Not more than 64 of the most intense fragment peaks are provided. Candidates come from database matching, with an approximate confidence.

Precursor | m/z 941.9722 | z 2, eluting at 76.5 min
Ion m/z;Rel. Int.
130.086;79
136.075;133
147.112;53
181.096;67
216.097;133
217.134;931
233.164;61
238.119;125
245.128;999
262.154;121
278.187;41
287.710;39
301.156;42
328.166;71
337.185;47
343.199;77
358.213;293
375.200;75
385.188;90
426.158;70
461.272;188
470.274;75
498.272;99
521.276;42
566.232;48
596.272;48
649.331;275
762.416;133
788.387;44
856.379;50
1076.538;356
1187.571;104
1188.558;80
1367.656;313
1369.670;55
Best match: GTPFIYQGQELGMTNVK
Probability correct: 0.90
Molecular formula: C84H131N21O26S; Calculated monoisotopic mass: 1881.9295 Da; From protein: Alpha-glucosidase (gsj, A0A0B6ALM8); Position in protein: 357-373; Measured neutral mass: 1881.930 Da; Order taken from the database: G1-I5, Y6-Q7, G8-E10, G12-M13, T14-V16
Matched peaks: [(130.086, "y1-17"), (136.075, "Y immonium"), (147.112, "y1"), (238.119, "b3-18"), (343.199, "y3-17"), (358.213, "internal PFI"), (385.188, "b4-18"), (461.272, "y4"), (498.272, "b5-18"), (521.276, "internal PFIY"), (649.331, "y6"), (762.416, "y7"), (1076.538, "y10"), (1187.571, "y11-17"), (1367.656, "y12")]

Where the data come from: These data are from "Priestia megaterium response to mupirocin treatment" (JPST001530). Organism of origin: Priestia megaterium NBRC 15308 = ATCC 14581. Proteolysis: trypsin. Tandem mass spectra were obtained on Q Exactive.